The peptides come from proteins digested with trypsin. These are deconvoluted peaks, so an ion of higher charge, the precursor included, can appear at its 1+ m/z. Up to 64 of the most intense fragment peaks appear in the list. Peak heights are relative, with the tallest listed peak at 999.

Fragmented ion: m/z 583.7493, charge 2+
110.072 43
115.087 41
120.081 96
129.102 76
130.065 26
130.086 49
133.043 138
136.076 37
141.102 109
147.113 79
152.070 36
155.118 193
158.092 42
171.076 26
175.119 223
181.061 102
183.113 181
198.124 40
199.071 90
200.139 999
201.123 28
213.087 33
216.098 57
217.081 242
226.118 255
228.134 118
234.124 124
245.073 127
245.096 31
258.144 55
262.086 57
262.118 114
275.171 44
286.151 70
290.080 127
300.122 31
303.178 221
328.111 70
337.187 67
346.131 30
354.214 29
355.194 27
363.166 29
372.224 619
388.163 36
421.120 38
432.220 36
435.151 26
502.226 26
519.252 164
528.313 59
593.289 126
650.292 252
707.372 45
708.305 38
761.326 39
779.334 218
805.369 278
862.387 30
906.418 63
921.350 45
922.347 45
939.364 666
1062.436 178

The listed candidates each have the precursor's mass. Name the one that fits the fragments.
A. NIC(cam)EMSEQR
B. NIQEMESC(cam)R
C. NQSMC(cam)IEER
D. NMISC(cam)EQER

A
The counts of b and y ions that match are 9 for A, 3 for B, 1 for C and 2 for D.

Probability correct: 99%
Fragment annotation:
Imm-C(cam)	133.043
y1-NH3	158.092
y1	175.119
int SE-H2O	199.071
a2	200.139
int SE	217.081
b2	228.134
int C(cam)E-CO	262.086
y2-NH3	286.151
int C(cam)E	290.080
y2	303.178
b3	388.163
int C(cam)EM	421.120
y3	432.220
y4-NH3	502.226
y4	519.252
y5	650.292
y6-H2O	761.326
y6	779.334
y7-H2O	921.350
y7-NH3	922.347
y7	939.364